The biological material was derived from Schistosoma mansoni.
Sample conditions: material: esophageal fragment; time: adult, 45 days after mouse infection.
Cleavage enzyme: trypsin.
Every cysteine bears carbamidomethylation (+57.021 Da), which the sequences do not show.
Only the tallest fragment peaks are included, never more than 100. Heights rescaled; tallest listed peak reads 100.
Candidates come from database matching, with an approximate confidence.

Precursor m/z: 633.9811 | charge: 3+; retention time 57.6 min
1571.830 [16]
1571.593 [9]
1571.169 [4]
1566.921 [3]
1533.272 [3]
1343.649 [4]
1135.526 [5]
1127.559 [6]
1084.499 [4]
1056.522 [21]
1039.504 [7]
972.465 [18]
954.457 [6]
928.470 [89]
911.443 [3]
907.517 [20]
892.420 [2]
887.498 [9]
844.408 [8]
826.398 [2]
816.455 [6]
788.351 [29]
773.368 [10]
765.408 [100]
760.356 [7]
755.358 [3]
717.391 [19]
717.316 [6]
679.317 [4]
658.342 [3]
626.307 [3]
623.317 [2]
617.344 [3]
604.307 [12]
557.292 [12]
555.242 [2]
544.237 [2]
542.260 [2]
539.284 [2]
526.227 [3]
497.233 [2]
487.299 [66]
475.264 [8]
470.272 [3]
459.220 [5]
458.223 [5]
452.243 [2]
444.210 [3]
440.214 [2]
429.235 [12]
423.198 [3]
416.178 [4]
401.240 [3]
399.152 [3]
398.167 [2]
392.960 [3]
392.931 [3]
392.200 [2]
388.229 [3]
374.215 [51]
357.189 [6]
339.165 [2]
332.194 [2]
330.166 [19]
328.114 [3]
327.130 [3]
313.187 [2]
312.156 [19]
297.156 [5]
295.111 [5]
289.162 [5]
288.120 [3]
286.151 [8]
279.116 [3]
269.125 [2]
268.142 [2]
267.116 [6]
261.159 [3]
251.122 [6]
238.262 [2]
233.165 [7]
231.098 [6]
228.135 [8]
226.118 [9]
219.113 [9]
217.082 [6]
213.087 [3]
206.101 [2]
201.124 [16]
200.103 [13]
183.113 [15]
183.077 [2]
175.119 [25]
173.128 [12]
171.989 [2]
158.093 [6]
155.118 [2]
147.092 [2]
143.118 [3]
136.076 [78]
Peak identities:
175.119 y1+
374.215 y3+
487.299 y4+
765.408 y6+
928.470 y7+
1056.522 y8+
1127.559 y9+
1343.649 y11+
201.124 b2+
330.166 b3+
429.235 b4+
557.292 b5+
658.342 b6+
773.368 b7+
844.408 b8+
972.465 b9+
1135.526 b10+
158.093 y1-NH3+
286.151 y2-NH3+
357.189 y3-NH3+
470.272 y4-NH3+
617.344 y5-NH3+
911.443 y7-NH3+
1039.504 y8-NH3+
892.420 y15-NH3++
183.113 b2-H2O+
312.156 b3-H2O+
539.284 b5-H2O+
755.358 b7-H2O+
826.398 b8-H2O+
954.457 b9-H2O+
173.128 a2+
401.240 a4+
200.103 internal AQ
213.087 internal TE-H2O
217.082 internal TD
228.135 internal VQ
231.098 internal TE
233.165 internal FL-CO
251.122 internal MF-CO
261.159 internal FL
267.116 internal YM-CO
279.116 internal MF
288.120 internal TDA
295.111 internal YM
313.187 internal LAQ
332.194 internal FLA
392.200 internal MFL
416.178 internal QTDA
444.210 internal VQTD
458.223 internal TEVQ
136.076 Imm-Y
Interpretation: VTEVQTDAQYMFLAQR
Match confidence: very strong
Modified residues: none; Formula: C83H130N22O27S; Matched intensity: 74%; From protein: Spectrin beta chain (A0A3Q0KNV9); Protein's organism: Schistosoma mansoni; Observed mass: 1898.921 Da